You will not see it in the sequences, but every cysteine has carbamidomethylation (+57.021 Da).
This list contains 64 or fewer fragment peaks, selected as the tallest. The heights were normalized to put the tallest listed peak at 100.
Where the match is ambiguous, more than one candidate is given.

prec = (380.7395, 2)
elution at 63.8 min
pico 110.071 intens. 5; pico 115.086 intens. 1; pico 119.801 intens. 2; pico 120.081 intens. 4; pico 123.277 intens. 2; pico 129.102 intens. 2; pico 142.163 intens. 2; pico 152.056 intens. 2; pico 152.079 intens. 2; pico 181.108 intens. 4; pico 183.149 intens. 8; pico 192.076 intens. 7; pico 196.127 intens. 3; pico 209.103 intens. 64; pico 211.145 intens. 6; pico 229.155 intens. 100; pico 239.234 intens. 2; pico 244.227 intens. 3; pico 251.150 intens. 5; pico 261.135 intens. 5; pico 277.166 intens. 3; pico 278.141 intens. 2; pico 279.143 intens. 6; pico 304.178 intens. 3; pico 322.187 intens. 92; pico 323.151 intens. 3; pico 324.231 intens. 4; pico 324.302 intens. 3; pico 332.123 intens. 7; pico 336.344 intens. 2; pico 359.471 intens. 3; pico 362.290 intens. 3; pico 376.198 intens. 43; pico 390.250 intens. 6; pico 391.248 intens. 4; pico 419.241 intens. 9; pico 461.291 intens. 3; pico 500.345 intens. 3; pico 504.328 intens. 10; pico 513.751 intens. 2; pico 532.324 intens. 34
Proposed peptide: HIPLALP
Probability: 0.75
Neutral mass: 759.464 Da
Matched peaks:
pico 110.071 intens. 5 immonium H; pico 115.086 intens. 1 ?; pico 119.801 intens. 2 ?; pico 120.081 intens. 4 ?; pico 123.277 intens. 2 ?; pico 129.102 intens. 2 ?; pico 142.163 intens. 2 ?; pico 152.056 intens. 2 ?; pico 152.079 intens. 2 ?; pico 181.108 intens. 4 ?; pico 183.149 intens. 8 ?; pico 192.076 intens. 7 ?; pico 196.127 intens. 3 ?; pico 209.103 intens. 64 ?; pico 211.145 intens. 6 y2-H2O; pico 229.155 intens. 100 y2; pico 239.234 intens. 2 ?; pico 244.227 intens. 3 ?; pico 251.150 intens. 5 b2; pico 261.135 intens. 5 ?; pico 277.166 intens. 3 ?; pico 278.141 intens. 2 ?; pico 279.143 intens. 6 ?; pico 304.178 intens. 3 ?; pico 322.187 intens. 92 ?; pico 323.151 intens. 3 ?; pico 324.231 intens. 4 IPL internal; pico 324.302 intens. 3 ?; pico 332.123 intens. 7 ?; pico 336.344 intens. 2 ?; pico 359.471 intens. 3 ?; pico 362.290 intens. 3 ?; pico 376.198 intens. 43 ?; pico 390.250 intens. 6 ?; pico 391.248 intens. 4 ?; pico 419.241 intens. 9 ?; pico 461.291 intens. 3 b4; pico 500.345 intens. 3 ?; pico 504.328 intens. 10 a5; pico 513.751 intens. 2 ?; pico 532.324 intens. 34 b5

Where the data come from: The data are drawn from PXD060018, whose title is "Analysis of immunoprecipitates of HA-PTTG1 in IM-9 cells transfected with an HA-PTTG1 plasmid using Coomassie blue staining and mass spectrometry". The biological material was derived from Homo sapiens. Anti-HA immunoprecipitation from IM-9 cells transfected with HA-PTTG1; SDS-PAGE, Coomassie-stained bands excised, alkylated, trypsin-digested; nano-LC-MS/MS on LTQ Orbitrap with 1100 HPLC. The enzyme used for digestion was trypsin. Setup: LTQ Orbitrap, HCD.